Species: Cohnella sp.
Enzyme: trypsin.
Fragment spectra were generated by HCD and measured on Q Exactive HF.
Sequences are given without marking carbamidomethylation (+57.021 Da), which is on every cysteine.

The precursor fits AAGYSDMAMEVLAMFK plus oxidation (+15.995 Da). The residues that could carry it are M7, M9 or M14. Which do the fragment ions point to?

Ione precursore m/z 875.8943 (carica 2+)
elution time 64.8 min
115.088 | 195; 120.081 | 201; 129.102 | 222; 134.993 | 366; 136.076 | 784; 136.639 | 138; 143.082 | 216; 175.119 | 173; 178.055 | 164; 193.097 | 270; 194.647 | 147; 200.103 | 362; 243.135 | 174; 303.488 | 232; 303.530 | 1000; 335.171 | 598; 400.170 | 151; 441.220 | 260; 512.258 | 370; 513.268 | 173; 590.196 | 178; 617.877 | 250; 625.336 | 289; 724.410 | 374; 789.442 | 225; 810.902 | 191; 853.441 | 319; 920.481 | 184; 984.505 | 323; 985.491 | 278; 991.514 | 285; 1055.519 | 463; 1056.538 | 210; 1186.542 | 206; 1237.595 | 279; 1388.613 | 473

The location is M14: AAGYSDMAMEVLAM(+15.99)FK. A modification at M14 accounts for y(4) at 512.258, y(6) at 724.410 and y(7) at 853.441, whereas one at M9 does not. When tested against y(4) at 512.258, y(6) at 724.410 and y(9) at 1055.519, the placement at M14 holds and the placement at M7 does not.

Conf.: 99%
Fragment assignments: Y immonium = 136.076; y(12) = 1388.613; y(9) = 1055.519; y(6) = 724.410; y(4) = 512.258; b(3) = 200.103; y(8) = 984.505; y(7) = 853.441; y(5) = 625.336; y(11)-CH4SO = 1237.595; y(3) = 441.220; y(1)-H2O = 129.102; b(2) = 143.082; F immonium = 120.081; a(2) = 115.088